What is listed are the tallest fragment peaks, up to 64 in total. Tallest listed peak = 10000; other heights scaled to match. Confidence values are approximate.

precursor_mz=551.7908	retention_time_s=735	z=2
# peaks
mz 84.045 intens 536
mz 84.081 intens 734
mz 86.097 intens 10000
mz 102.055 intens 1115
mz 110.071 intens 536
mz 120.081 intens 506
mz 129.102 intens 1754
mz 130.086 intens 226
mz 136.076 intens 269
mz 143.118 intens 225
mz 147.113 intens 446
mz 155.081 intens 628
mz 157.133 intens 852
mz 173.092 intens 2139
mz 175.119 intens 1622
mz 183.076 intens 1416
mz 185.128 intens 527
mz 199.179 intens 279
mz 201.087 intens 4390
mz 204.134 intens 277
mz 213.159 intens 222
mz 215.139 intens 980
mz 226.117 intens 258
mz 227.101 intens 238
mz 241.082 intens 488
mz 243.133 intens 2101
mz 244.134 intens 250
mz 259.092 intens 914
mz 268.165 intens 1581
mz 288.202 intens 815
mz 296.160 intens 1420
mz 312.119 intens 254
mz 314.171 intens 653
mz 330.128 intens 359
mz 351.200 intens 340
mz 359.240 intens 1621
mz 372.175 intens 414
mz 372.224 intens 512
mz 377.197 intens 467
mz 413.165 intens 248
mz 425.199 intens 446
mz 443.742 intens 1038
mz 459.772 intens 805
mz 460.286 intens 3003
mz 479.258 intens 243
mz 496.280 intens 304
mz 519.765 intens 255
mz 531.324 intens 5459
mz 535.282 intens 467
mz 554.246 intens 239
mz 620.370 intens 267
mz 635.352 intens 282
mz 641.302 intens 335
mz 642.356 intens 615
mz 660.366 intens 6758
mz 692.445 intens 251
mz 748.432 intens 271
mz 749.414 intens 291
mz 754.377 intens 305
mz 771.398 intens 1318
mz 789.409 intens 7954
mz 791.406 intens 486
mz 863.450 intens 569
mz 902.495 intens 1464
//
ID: EAIEEATAIR
Match confidence: 0.99
Theoretical neutral mass: 1101.5666 Da; Mass error: +0.4 ppm; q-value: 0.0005
Identified fragments:
immonium E-18	84.045
immonium L/I	86.097
a1	102.055
internal AI-28	157.133
a2	173.092
y1	175.119
b2-18	183.076
internal AI	185.128
b2	201.087
internal IE-28	215.139
internal EE-18	241.082
internal IE	243.133
internal EE	259.092
y2	288.202
b3-18	296.160
internal EEA-18	312.119
b3	314.171
internal EEA	330.128
y3	359.240
internal IEE	372.175
b4-18	425.199
y4	460.286
y5	531.324
b5-18	554.246
y6-18	642.356
y6	660.366
y7-18	771.398
y7	789.409
y8	902.495

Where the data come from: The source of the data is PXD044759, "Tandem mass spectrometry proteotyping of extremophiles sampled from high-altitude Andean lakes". Environmental isolates cultivated from high-altitude Andean lakes were identified by tandem mass spectrometry proteotyping and compared with 16S rRNA gene sequencing. This dataset holds the shotgun proteome of isolate SS13, a potential new genus related to Chromatiaceae/Alteromonadaceae, searched against a Rheinheimera pan-proteome and its own genome-derived database. Conditions of this sample: organism: unclassified Chromatiaceae bacterium; strain: isolate SS13; material: cells. The protease used was trypsin. Instrument used: Q Exactive HF.